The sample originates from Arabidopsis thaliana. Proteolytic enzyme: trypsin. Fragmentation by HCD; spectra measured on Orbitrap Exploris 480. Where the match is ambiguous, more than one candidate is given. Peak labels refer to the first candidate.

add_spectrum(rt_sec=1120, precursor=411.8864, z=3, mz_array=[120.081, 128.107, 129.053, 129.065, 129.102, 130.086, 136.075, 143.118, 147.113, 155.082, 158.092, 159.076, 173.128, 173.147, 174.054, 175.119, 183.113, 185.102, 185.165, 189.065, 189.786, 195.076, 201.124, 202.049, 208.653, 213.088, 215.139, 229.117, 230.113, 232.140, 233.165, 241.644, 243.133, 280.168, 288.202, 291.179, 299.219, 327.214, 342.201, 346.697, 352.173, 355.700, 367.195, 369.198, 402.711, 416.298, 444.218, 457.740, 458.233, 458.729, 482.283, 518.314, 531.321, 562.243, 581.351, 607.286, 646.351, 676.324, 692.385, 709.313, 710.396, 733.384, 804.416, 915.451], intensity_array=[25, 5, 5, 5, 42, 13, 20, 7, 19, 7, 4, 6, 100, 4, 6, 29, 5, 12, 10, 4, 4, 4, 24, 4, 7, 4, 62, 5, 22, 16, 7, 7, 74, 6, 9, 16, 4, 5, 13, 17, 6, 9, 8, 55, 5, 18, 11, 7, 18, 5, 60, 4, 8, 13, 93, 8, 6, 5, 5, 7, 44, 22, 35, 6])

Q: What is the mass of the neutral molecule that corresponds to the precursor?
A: M = (m/z − 1.00728) × 3 = 1232.637 Da.

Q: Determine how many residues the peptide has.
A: Peptide length = 11 residues.

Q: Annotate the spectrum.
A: y1-18 129.102, y1-17 130.086, y1 147.113, a2 173.128, b2-18 183.113, b2 201.124, y3^2 208.653, y6^2 367.195, y7^2 402.711, y3 416.298, y8-18^2 457.740, y8-17^2 458.233, y4 531.321, y5 646.351, y6 733.384, y7 804.416, y8-17 915.451

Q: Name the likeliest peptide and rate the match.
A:
- SLTQASDDLRK	99%

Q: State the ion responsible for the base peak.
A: At m/z 173.128: a2, corresponding to the first 2 residues (SL), charge 1+, minus CO.

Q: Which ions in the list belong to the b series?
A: b2.

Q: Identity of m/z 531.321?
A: m/z 531.321 corresponds to y4, i.e. the last 4 residues (DLRK), charge 1+.